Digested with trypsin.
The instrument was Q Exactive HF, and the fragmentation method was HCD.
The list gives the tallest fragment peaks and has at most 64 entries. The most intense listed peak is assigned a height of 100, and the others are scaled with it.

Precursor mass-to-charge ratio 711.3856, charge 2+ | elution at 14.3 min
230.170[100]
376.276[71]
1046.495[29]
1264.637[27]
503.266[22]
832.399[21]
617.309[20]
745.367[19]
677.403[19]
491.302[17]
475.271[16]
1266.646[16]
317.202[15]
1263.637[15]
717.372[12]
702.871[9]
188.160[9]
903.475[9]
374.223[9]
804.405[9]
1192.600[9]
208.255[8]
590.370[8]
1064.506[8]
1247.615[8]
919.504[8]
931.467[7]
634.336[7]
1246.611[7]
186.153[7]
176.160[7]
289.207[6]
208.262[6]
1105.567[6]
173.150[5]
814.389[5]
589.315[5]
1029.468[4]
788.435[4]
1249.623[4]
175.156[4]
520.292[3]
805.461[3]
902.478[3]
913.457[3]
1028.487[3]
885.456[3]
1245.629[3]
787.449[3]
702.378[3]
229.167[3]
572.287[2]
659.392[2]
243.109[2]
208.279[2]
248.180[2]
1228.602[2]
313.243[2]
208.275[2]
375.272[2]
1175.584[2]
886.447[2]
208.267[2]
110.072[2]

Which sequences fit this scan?
[+229.1629]-SGENQSVDK[+229.1629]
Reliability: 0.99

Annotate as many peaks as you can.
[(230.170, "whole tag"), (243.109, "NQ internal"), (289.207, "a1"), (317.202, "b1"), (374.223, "b2"), (376.276, "y1"), (475.271, "a3"), (491.302, "y2"), (503.266, "b3"), (589.315, "a4"), (590.370, "y3"), (617.309, "b4"), (659.392, "y4-H2O"), (677.403, "y4"), (702.378, "parent-H2O++"), (702.871, "parent-NH3++"), (717.372, "a5"), (745.367, "b5"), (787.449, "y5-H2O"), (788.435, "y5-NH3"), (804.405, "a6"), (805.461, "y5"), (814.389, "b6-H2O"), (832.399, "b6"), (902.478, "y6-NH3"), (903.475, "a7"), (913.457, "b7-H2O"), (919.504, "y6"), (931.467, "b7"), (1028.487, "b8-H2O"), (1029.468, "b8-NH3"), (1046.495, "b8"), (1105.567, "y8")]

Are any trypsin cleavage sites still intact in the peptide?
Count: 0.

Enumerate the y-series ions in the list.
y1, y2, y3, y4, y5, y6 and y8.

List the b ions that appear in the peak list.
b1, b2, b3, b4, b5, b6, b7 and b8.